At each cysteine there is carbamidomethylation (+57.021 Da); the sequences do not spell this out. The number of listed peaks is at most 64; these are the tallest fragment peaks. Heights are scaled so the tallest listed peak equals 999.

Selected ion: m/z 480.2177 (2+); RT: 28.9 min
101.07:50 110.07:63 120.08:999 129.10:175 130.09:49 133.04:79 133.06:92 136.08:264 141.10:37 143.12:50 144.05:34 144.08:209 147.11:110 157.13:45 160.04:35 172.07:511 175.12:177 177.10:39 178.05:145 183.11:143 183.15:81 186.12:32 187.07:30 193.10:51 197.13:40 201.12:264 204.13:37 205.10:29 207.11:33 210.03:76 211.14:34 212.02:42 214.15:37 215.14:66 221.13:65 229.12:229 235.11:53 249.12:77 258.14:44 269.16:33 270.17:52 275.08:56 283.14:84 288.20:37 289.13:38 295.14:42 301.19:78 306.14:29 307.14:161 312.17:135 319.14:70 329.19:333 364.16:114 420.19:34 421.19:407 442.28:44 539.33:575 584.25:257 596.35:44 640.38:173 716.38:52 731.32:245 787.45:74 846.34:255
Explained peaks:
147.11,y1+ +K
307.14,y2+ +C
364.16,y3+ +G
421.19,y4+ +G
584.25,y5+ +Y
731.32,y6+ +F
846.34,y7+ +D
229.12,b2+ +ID
129.10,y1-H2O+
130.09,y1-NH3+
289.13,y2-H2O+
201.12,a2+
275.08,internal-GGC
120.08,imm F
133.04,imm C(cam)
136.08,imm Y
Ranked matches:
* IDFYGGCK [near certain, 99%]
Modified residues: only the fixed ones
Molecular formula: C43H62N10O13S
Precursor error: -1.0 ppm
Share of listed intensity explained: 46%
Taxon: Macrostomum lignano
Order taken from the database: none

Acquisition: Species sampled: Macrostomum lignano. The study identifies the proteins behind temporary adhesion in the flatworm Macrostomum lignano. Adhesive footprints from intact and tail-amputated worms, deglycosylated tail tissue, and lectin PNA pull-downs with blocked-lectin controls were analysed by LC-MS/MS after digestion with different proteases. Sample conditions: strain: DV1; material: adhesive footprints. Digestion enzyme: trypsin. Note that the data were acquired on Q Exactive with HCD fragmentation.